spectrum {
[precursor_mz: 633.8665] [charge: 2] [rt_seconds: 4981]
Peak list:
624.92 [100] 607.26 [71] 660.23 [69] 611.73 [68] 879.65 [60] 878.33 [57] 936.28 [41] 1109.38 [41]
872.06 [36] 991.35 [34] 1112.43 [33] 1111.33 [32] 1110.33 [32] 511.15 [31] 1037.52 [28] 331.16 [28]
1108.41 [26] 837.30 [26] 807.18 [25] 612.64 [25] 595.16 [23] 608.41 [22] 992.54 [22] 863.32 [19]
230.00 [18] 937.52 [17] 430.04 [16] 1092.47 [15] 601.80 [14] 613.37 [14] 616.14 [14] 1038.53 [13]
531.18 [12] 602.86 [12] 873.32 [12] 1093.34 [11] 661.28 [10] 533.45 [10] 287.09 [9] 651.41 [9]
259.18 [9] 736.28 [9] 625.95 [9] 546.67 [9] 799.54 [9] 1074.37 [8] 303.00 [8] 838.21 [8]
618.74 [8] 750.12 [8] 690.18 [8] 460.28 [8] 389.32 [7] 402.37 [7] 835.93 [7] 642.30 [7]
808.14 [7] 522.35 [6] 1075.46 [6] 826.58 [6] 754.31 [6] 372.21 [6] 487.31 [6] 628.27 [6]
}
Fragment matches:
- 389.32: y3 +ITR
- 460.28: y4 +A
- 607.26: y5 +F
- 736.28: y6 +E
- 837.30: y7 +T
- 936.28: y8 +V
- 331.16: b1 +(+229.16)-T
- 430.04: b2 +V
- 531.18: b3 +T
- 660.23: b4 +E
- 807.18: b5 +F
- 878.33: b6 +A
- 991.35: b7 +I
- 1092.47: b8 +T
- 372.21: y3-NH3
- 642.30: b4-H2O
- 1074.37: b8-H2O
- 303.00: a1
- 402.37: a2
- 624.92: precursor-H2O^2
- 608.41: y5+i
- 661.28: b4+i
- 808.14: b5+i
- 838.21: y7+i
- 992.54: b7+i
- 1075.46: b8-H2O+i
- 1093.34: b8+i
Leading candidate: (+229.16)-TVTEFAITR, high
Calculated mass: 1265.7182 Da
Share of listed intensity explained: 48%
Protein match: Tenascin-R (Tnr, Q8BYI9)
Residues: 914-922
Order not fixed by the main ion series: none

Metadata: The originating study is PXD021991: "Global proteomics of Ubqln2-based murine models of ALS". Organisms in this study: Homo sapiens and Mus musculus. The study asks how loss or mutation of the proteasome shuttle UBQLN2, linked to familial ALS/FTD, changes the proteome of mouse neural tissue. This dataset is one TMT10-plex of hippocampus from Ubqln2 knockout and wild-type littermate male mice. It was split into 12 high-pH reversed-phase fractions, each analysed by SPS-MS3. Sample details: material: hippocampus; tmt channels: Ubqln2 knockout and wild type littermates mixed; method: TMT10-plex SPS-MS3, Orbitrap Fusion; fraction: 7. The protease here was trypsin. Fragmentation was carried out by CID. Expect fragment mass errors of up to 0.5 m/z.